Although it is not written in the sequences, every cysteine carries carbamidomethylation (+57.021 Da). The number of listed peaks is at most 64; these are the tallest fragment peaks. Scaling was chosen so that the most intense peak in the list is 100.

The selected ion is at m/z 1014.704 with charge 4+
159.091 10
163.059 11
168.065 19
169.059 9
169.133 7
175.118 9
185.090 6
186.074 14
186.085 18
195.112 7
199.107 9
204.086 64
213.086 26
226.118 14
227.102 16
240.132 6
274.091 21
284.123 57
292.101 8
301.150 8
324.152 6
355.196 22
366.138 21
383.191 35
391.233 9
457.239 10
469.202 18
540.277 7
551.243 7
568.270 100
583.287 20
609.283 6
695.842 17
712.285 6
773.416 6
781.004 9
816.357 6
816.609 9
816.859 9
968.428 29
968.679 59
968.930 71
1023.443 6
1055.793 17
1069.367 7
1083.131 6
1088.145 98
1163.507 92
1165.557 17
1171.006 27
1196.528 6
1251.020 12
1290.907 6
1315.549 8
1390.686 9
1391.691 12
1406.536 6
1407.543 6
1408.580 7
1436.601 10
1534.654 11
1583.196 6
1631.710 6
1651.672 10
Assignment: GQPDAVPEPPPVGWQCPGCTFINKPTRPGCEMCCR, probability 90%
Modifications: only the fixed ones; Calculated monoisotopic mass: 4054.7827 Da; Explained intensity: 71%; Bonds covered: 12 of 34; Residues whose order the peaks leave open: G1-Q2, P3-A5, P7-E8, P11-V12, G13-Q15, P17-K24, P25-R27, P28-C34
Fragment annotation: y1 +R = 175.118, y8 = 1069.367, y11++ +PTR = 712.285, y19++ = 1171.006, y19+++ = 781.004, y20++ +C = 1251.020, y23++ +GWQ = 1436.601, y25++ +PV = 1534.654, y25+++ = 1023.443, y26++ +P = 1583.196, y26+++ = 1055.793, y27++ +P = 1631.710, y27+++ = 1088.145, y29+++ +PE = 1163.507, y30+++ +V = 1196.528, y33+++ +PDA = 1290.907, y33++++ = 968.428, b2 +GQ = 186.085, b5 +PDA = 469.202, b6 +V = 568.270, y11-NH3 = 1406.536, b2-NH3 = 169.059, b6-NH3 = 551.243, a6 = 540.277, internal PD-CO = 185.090, internal PP = 195.112, internal PT = 199.107, internal PD = 213.086, internal QP = 226.118, internal PE = 227.102, internal PDA = 284.123, internal PEP = 324.152, internal PDAV = 383.191, internal PPPV = 391.233, internal PDAVPE = 609.283, imm W = 159.091, y33++++ M+1 = 968.679, y33++++ M+2 = 968.930, y11-NH3 M+1 = 1407.543

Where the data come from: Peptides were generated by digestion with trypsin. Method used for fragmentation: HCD.